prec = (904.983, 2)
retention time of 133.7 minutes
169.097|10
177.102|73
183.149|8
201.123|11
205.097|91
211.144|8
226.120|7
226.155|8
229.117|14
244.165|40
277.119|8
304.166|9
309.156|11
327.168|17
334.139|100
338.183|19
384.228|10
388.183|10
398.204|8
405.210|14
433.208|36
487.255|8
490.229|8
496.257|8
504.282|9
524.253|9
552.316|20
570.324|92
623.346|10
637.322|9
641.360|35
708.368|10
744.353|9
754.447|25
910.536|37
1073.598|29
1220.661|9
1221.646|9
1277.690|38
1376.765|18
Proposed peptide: GFEVVGFYGVLAPAGTPK
How sure: very high
Competing matches: none close
PTMs: none
Formula: C87H129N19O23
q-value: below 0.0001
Source protein: Extra-cytoplasmatic solute receptor (bug, Q1LFC4)
Residues: 275-292
Species: Cupriavidus metallidurans
Stretches of unproven order: G1-F2, G9-V10, P13-T16, P17-K18
What each peak is:
int AP	169.10
a2	177.10
int EV-CO	201.12
b2	205.10
int PAG	226.12
y2-H2O	226.16
int EV	229.12
y2	244.17
int FE	277.12
int VGF	304.17
int PAGT	327.17
b3	334.14
y4-H2O	384.23
a4	405.21
b4	433.21
y6-H2O	552.32
y6	570.32
y7-H2O	623.35
y7	641.36
y8	754.45
y10	910.54
y11	1073.60
y12	1220.66
y13	1277.69
y14	1376.77

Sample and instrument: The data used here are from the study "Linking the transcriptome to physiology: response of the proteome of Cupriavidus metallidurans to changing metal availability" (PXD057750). The sample under study is from Cupriavidus metallidurans CH34. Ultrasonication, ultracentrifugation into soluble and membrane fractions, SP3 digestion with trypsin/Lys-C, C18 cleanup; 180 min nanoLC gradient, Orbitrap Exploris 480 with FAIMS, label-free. Experimental condition: medium: Tris-buffered mineral salt medium with sodium gluconate. The protein sample was treated with trypsin for digestion. MS instrument: Orbitrap Exploris 480 | fragmentation: HCD.